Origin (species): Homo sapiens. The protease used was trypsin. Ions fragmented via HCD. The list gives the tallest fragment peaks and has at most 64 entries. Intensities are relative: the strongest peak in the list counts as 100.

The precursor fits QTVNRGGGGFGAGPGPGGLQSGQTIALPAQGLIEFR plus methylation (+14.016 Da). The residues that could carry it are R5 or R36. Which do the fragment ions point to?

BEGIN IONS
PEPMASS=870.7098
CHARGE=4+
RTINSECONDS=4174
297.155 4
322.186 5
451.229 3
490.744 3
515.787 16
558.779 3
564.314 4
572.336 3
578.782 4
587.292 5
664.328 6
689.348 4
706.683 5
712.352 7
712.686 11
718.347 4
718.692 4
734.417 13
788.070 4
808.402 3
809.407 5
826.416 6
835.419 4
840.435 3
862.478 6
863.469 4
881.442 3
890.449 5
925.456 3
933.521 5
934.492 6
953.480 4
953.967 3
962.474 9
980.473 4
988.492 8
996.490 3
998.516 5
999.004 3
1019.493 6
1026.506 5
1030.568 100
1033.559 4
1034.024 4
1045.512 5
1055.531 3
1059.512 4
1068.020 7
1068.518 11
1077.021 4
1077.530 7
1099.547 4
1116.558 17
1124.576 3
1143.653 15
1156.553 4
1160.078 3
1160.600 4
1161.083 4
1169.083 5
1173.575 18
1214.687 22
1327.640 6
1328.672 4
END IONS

With the modification on R5 there is a fit to y9 at 1030.568, b13 at 1173.575 and y11 at 1214.687; with it on R36 there is not. The site is R5, that is, QTVNR(+14.02)GGGGFGAGPGPGGLQSGQTIALPAQGLIEFR.

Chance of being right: 99%
Ions assigned:
int PAQ	297.16
y2	322.19
y3	451.23
y9^2+	515.79
b12^2+	558.78
y4	564.31
y10^2+	572.34
b13-NH3^2+	578.78
b13^2+	587.29
b15^2+	664.33
y6	734.42
b19^2+	826.42
y7	862.48
b20-H2O^2+	881.44
b20^2+	890.45
b21-NH3^2+	925.46
y8	933.52
b22-NH3^2+	953.97
b22^2+	962.47
b10	988.49
b23^2+	1026.51
y9	1030.57
b11	1045.51
b24-H2O^2+	1068.02
b24-NH3^2+	1068.52
b24^2+	1077.02
b24^2+ 13C	1077.53
b12	1116.56
y10	1143.65
b13-NH3	1156.55
b26-H2O^2+	1160.08
b26^2+	1169.08
b13	1173.58
y11	1214.69
b15	1327.64